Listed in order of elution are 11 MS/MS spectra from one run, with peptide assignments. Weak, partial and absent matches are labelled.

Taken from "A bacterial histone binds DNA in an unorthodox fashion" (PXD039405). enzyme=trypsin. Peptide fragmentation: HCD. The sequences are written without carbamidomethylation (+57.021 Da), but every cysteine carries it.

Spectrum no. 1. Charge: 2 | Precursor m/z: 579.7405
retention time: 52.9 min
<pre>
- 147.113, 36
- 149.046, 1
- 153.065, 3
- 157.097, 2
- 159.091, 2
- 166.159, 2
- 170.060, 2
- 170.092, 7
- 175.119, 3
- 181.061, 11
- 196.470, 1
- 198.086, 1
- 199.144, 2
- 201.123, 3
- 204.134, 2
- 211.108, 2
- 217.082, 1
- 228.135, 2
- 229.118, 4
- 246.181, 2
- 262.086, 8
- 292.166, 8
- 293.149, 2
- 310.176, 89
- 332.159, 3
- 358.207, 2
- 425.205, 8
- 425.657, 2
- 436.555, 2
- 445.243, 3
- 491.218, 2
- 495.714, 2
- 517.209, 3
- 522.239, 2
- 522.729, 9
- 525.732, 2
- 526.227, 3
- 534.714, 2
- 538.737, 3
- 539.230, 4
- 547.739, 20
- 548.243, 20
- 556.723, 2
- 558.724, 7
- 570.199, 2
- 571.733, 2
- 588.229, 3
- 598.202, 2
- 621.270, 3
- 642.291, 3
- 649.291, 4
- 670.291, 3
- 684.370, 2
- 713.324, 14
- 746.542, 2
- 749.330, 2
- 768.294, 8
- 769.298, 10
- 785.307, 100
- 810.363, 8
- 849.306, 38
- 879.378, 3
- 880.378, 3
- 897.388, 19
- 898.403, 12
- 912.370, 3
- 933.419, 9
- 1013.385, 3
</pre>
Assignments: 147.113 y1, 310.176 y2, 810.363 y6, 897.388 y7, 262.086 b2, 849.306 b7, 292.166 y2-18, 293.149 y2-17, 879.378 y7-18, 198.086 b2-64, 785.307 b7-64, 547.739 precursor-64^2+, 548.243 precursor-64^2+ isotope, 880.378 y7-18 isotope
Assignment: NM(+15.99)STYVDYK plus a sodium ion in place of a proton (+21.982 Da), site not determined
How sure: good
Competing matches: none

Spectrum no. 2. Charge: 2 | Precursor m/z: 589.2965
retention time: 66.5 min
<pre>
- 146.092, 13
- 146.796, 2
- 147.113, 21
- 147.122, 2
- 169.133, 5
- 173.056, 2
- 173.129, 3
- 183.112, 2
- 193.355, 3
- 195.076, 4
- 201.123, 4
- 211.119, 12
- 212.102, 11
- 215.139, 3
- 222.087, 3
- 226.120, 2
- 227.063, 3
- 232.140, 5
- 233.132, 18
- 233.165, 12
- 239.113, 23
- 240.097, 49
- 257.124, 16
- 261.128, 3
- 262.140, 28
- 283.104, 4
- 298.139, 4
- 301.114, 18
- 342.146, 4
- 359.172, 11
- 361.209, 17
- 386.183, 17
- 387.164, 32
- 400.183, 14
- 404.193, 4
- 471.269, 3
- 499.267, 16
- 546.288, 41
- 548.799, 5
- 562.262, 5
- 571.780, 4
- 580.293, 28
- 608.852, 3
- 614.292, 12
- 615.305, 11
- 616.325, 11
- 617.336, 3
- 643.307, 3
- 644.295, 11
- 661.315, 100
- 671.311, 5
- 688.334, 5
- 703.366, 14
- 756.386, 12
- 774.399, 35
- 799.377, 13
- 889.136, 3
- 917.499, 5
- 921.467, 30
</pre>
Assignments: 147.113 y1, 262.140 y2, 361.209 y3, 546.288 y5, 661.315 y6, 774.399 y7, 921.467 y8, 257.124 b2, 404.193 b3, 643.307 y6-18, 756.386 y7-18, 239.113 b2-18, 240.097 b2-17, 386.183 b3-18, 387.164 b3-17, 499.267 b4-18, 614.292 b5-18, 671.311 b6-18, 799.377 b7-18, 580.293 precursor-18^2+, 173.056 int N(+0.98)G, 301.114 int N(+0.98)GQ, 400.183 int N(+0.98)GQV
Assignment: QQFLN(+0.98)GQVDK
How sure: firm
Competing matches: none

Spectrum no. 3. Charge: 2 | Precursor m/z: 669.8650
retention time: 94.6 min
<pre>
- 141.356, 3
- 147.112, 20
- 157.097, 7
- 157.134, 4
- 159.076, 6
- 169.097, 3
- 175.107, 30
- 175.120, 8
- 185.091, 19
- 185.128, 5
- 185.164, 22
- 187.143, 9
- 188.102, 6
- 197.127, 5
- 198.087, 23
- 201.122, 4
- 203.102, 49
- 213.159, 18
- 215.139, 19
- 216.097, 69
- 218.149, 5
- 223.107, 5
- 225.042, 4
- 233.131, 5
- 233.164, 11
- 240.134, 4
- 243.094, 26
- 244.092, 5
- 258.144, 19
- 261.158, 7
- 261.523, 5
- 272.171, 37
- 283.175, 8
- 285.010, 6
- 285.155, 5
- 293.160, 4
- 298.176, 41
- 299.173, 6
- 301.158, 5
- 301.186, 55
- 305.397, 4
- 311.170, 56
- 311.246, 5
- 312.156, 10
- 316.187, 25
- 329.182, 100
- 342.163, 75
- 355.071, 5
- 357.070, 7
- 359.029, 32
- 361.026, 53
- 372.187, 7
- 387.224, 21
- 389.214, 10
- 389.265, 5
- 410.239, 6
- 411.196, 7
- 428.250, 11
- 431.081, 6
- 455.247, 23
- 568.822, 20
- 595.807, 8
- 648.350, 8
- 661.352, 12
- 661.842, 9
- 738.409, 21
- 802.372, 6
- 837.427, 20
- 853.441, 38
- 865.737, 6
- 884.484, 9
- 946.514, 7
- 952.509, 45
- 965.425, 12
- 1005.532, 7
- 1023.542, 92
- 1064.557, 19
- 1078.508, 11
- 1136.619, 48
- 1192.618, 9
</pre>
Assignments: 147.112 y1, 389.214 y3, 853.441 y7, 952.509 y8, 1023.542 y9, 1136.619 y10, 568.822 y10^2+, 203.102 b2, 316.187 b3, 387.224 b4, 837.427 b8, 1064.557 b10, 1192.618 b11, 258.144 y2-17, 372.187 y3-17, 1005.532 y9-18, 185.091 b2-18, 298.176 b3-18, 175.107 a2, 661.352 precursor-17^2+
Assignment: TTIAVDTIINQK with a sodium ion in place of a proton (+21.982 Da); the site is not settled
How sure: good
Competing matches: none

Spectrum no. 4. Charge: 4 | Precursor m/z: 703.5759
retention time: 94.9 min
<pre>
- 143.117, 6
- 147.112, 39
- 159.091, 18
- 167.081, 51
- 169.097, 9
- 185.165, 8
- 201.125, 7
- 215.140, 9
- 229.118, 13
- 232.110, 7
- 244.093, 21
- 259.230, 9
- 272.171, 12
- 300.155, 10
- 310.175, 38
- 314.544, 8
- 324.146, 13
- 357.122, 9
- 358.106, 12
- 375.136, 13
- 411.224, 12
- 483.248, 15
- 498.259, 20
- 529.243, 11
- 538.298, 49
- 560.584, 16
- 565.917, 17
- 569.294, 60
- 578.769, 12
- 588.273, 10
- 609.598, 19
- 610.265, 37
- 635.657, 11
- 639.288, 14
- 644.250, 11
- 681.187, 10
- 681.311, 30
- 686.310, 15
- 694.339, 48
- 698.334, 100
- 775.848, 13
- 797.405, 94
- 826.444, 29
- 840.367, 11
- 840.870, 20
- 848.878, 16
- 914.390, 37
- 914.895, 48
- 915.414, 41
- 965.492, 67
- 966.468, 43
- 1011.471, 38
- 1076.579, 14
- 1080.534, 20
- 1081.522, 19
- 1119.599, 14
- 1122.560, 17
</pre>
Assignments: 147.112 y1, 310.175 y2, 411.224 y3, 498.259 y4, 569.294 y5, 698.334 y6, 797.405 y7, 965.492 y9, 483.248 y9^2+, 1011.471 y17^2+, 375.136 b3, 681.311 y6-17, 357.122 b3-18, 358.106 b3-17, 914.390 b14-17^2+, 232.110 a2, 169.097 int PA, 201.125 int VE-28, 229.118 int VE, 244.093 int DQ, 300.155 int AVE, 529.243 int DQWV, 159.091 imm W, 914.895 b14-17^2+ isotope
Assignment: QMDQWVELNRHEM(+15.99)MPAVEASTYK selected as M+2
How sure: tentative
Competing matches: QMDQWVELNRHEMM(+15.99)PAVEASTYK selected as M+2 - tentative
These differ only in where the modification sits.

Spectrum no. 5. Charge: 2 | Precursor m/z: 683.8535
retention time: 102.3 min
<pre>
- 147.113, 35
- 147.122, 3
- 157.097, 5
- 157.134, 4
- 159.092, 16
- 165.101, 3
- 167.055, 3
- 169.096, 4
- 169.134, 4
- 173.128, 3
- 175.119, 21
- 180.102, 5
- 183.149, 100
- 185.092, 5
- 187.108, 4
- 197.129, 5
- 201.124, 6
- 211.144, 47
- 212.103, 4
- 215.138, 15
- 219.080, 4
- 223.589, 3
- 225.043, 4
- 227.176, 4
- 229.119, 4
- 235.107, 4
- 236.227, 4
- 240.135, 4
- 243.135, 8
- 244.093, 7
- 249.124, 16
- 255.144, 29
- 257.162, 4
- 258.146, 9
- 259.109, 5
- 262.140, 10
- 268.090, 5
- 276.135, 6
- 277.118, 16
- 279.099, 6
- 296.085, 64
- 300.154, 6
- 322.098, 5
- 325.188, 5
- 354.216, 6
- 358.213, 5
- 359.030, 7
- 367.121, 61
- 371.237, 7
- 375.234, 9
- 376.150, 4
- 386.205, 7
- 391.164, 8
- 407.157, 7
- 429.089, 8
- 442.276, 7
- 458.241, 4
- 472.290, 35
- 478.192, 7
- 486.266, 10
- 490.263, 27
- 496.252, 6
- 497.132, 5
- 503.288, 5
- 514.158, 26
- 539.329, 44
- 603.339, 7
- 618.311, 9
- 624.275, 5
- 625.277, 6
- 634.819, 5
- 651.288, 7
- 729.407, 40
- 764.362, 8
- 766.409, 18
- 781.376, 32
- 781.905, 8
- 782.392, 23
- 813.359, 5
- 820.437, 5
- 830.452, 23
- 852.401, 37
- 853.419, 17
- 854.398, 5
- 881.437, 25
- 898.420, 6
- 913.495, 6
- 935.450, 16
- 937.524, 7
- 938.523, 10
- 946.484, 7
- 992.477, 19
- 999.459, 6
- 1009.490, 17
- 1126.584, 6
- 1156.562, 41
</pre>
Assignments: 147.113 y1, 490.263 y4, 603.339 y5, 766.409 y6, 881.437 y7, 1009.490 y8, 1156.562 y9, 211.144 b2, 358.213 b3, 486.266 b4, 764.362 b6, 257.162 y2-18, 258.146 y2-17, 386.205 y3-17, 992.477 y8-17, 183.149 a2, 391.164 int FQD, 407.157 int QDY
Assignment: PIFQDYLSQQK
How sure: firm
Competing matches: none

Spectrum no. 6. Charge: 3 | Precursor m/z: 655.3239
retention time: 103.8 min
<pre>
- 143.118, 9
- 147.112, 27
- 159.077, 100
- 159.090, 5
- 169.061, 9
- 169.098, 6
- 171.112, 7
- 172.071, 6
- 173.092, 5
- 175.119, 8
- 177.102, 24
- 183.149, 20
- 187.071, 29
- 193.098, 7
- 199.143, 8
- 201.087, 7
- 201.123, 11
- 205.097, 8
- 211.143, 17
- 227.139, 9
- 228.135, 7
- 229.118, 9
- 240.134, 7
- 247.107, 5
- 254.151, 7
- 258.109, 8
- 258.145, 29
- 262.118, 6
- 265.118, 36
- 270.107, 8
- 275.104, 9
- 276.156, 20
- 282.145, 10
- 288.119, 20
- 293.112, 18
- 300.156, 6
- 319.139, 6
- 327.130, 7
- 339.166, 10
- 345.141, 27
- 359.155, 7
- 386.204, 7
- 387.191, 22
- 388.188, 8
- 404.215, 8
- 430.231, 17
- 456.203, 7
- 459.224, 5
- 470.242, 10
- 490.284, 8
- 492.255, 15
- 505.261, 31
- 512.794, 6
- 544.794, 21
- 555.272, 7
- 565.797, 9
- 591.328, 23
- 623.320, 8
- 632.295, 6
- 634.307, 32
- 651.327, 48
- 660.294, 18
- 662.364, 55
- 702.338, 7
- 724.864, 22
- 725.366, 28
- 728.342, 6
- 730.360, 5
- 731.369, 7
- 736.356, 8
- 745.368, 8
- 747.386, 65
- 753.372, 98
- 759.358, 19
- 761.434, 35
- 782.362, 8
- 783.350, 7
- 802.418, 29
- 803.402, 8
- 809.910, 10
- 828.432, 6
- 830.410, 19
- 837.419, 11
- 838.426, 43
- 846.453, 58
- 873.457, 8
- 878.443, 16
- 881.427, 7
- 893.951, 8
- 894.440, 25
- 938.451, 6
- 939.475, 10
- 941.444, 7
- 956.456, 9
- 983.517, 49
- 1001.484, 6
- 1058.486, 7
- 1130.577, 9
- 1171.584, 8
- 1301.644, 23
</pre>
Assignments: 147.112 y1, 276.156 y2, 404.215 y3, 505.261 y4, 634.307 y5, 747.386 y6, 846.453 y7, 983.517 y8, 492.255 y8^2+, 1130.577 y9, 565.797 y9^2+, 1301.644 y11, 651.327 y11^2+, 724.864 y12^2+, 753.372 y13^2+, 809.910 y14^2+, 838.426 y15^2+, 938.451 y17^2+, 159.077 b2, 288.119 b3, 345.141 b4, 258.145 y2-18, 386.204 y3-18, 387.191 y3-17, 730.360 y6-17, 828.432 y7-18, 893.951 y16-18^2+, 894.440 y16-17^2+, 270.107 b3-18, 327.130 b4-18, 143.118 int GL-28, 169.061 int EG-18, 171.112 int GL, 172.071 int GN, 173.092 int AE-28, 177.102 int GF-28, 187.071 int EG, 201.087 int AE, 205.097 int GF, 228.135 int GLG, 258.109 int QE, 262.118 int NF, 282.145 int EGL-18, 300.156 int EGL, 319.139 int FGN, 359.155 int ETQ, 725.366 y12^2+ isotope, 731.369 y6-17 isotope
Assignment: SAEGLGFGNFHVIETQEK selected as M+1
How sure: firm
Competing matches: none

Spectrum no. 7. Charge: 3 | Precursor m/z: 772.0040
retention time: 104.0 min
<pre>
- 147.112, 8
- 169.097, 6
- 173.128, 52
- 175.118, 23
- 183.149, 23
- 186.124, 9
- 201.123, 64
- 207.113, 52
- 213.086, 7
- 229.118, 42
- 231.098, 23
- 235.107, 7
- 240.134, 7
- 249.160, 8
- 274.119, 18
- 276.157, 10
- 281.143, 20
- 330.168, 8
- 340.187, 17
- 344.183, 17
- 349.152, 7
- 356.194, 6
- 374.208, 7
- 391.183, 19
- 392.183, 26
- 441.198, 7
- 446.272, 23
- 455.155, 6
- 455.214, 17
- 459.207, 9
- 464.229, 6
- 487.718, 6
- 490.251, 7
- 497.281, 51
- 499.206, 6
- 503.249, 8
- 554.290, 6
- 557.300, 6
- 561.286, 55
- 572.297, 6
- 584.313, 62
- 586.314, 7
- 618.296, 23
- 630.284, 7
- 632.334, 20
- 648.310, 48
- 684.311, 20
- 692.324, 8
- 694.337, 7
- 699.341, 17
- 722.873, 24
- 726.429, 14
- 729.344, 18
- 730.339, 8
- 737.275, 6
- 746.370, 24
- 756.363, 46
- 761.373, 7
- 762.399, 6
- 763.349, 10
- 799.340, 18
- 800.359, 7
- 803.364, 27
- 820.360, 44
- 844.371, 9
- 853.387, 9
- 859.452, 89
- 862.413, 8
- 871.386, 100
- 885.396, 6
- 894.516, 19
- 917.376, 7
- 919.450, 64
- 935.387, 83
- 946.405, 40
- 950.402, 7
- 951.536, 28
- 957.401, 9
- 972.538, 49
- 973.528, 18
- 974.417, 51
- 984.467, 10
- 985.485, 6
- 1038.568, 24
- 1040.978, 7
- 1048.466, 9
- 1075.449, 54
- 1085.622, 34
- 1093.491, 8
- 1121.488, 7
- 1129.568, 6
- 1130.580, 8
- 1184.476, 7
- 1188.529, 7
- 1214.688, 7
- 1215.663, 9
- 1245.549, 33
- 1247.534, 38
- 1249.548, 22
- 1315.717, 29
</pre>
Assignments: 175.118 y1, 464.229 y4, 561.286 y5, 281.143 y5^2+, 648.310 y6, 763.349 y7, 820.360 y8, 935.387 y9, 1048.466 y10, 374.208 b3, 503.249 b4, 803.364 b7, 974.417 b9, 1121.488 b10, 497.281 y5-64, 584.313 y6-64, 699.341 y7-64, 756.363 y8-64, 871.386 y9-64, 917.376 y9-18, 984.467 y10-64, 356.194 b3-18, 957.401 b9-17, 1247.534 b12-18, 1093.491 a10, 240.134 int PAA, 340.187 int PLE, 455.214 int PLED
Assignment: YPLEDGQGNFGSIDGDSPAAM(+15.99)R selected as M+1
How sure: fair
Competing matches: YPLEDGQGN(+0.98)FGSIDGDSPAAM(+15.99)R - speculative
The extra dalton could be deamidation or an isotope peak.

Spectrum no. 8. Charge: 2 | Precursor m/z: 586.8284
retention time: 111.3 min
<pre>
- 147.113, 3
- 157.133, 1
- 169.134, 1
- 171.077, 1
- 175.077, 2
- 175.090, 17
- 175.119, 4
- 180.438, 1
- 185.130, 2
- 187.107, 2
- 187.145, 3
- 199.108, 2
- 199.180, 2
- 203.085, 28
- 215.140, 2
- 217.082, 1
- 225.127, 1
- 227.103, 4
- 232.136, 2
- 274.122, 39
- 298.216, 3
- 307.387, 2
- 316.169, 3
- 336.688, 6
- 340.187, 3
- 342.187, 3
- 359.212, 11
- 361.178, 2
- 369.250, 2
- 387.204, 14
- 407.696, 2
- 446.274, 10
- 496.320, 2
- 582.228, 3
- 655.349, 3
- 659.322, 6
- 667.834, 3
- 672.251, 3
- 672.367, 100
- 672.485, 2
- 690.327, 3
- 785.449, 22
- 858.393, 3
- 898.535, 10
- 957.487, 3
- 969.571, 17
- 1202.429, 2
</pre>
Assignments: 175.119 y1, 446.274 y4, 672.367 y6, 336.688 y6^2+, 785.449 y7, 898.535 y8, 969.571 y9, 203.085 b2, 274.122 b3, 387.204 b4, 175.090 a2, 359.212 a4, 157.133 int AL-28, 185.130 int AL, 199.108 int PE-28, 227.103 int PE, 316.169 int MAL, 340.187 int IPE
Assignment: AMALIPEIGTR selected as M+1
How sure: firm
Competing matches: none

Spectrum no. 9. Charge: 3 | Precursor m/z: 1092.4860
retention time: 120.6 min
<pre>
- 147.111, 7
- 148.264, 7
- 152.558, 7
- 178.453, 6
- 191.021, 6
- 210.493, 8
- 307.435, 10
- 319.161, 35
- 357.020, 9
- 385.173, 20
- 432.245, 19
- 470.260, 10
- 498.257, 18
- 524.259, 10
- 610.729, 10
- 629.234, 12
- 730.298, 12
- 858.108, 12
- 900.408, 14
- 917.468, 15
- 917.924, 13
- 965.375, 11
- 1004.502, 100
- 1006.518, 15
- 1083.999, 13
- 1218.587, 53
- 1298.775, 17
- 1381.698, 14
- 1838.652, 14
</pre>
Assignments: 147.111 y1, 319.161 y3, 432.245 y4, 917.468 y8, 1004.502 y9, 1218.587 y11, 629.234 b6, 900.408 b9, 385.173 int EPGT, 498.257 int PGTEI
Assignment: DEPGTEISAGWGSNSYQNYDVSTQQQLGDK selected as M+1
How sure: good
Competing matches: none

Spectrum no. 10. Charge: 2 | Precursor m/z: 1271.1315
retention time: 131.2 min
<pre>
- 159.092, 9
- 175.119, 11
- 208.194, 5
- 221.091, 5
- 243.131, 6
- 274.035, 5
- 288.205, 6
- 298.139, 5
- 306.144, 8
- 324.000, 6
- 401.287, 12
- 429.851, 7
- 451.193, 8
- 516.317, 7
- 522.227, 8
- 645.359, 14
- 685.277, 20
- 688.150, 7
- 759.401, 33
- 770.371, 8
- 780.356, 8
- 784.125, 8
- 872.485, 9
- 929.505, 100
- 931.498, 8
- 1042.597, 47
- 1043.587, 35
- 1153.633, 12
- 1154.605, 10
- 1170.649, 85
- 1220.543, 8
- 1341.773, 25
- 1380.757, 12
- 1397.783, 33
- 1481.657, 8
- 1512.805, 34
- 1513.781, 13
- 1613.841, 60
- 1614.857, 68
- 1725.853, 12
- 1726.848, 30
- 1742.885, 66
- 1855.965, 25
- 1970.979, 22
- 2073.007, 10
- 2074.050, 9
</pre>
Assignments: 175.119 y1, 288.205 y2, 401.287 y3, 516.317 y4, 645.359 y5, 759.401 y6, 872.485 y7, 929.505 y8, 1042.597 y9, 1170.649 y10, 1397.783 y12, 1512.805 y13, 1613.841 y14, 1742.885 y15, 1855.965 y16, 1970.979 y17, 221.091 b2, 685.277 b6, 1153.633 y10-17, 1380.757 y12-17, 1725.853 y15-17, 451.193 b4-18, 780.356 b7-18, 1481.657 b13-17, 306.144 int GFT, 1614.857 y14 isotope, 1726.848 y15-17 isotope
Assignment: YGFTTDIETDQVQLGLNEDIIR selected as M+1
How sure: firm
Competing matches: none

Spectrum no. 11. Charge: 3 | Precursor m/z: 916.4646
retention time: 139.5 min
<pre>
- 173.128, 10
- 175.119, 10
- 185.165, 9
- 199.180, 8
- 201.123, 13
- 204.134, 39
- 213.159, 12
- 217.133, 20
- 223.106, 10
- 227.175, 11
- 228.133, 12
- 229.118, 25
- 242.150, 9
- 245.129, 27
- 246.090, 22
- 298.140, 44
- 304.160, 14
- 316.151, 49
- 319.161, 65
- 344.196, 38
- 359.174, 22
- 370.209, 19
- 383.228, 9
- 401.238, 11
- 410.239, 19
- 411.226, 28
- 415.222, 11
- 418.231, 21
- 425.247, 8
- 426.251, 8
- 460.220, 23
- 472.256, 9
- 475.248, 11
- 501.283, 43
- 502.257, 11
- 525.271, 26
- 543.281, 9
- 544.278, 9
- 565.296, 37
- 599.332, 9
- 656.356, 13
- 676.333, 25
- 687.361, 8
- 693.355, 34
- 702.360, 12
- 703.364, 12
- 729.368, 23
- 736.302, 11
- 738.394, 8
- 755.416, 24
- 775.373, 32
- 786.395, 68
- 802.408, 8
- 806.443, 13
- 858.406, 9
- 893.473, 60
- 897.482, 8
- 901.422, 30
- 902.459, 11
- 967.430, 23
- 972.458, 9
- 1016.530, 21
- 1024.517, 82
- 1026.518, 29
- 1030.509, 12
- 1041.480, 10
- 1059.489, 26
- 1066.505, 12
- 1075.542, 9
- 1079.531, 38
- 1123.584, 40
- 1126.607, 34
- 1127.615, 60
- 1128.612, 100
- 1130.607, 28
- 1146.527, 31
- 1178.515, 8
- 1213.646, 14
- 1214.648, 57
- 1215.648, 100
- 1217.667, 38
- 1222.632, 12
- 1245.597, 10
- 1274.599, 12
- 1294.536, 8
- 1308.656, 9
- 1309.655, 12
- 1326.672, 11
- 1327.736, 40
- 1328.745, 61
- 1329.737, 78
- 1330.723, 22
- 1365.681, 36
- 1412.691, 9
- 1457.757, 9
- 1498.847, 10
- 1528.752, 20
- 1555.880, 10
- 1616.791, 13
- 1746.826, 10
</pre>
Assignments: 204.134 y2, 319.161 y3, 418.231 y4, 565.296 y5, 693.355 y6, 806.443 y7, 893.473 y8, 1024.517 y9, 1123.584 y10, 1308.656 y12, 1365.681 y13, 1528.752 y14, 1746.826 y16, 229.118 b2, 316.151 b3, 656.356 b7, 1130.607 b11, 676.333 y6-17, 298.140 b3-18, 411.226 b4-18, 201.123 a2, 228.133 int VGA, 344.196 int PFV, 359.174 int QVM, 415.222 int DSIV, 460.220 int MSLQ, 1309.655 y12 isotope
Assignment: IDSIVGAPFVMSYGGQVMSLQFVDGK selected as M+2
How sure: firm
Competing matches: none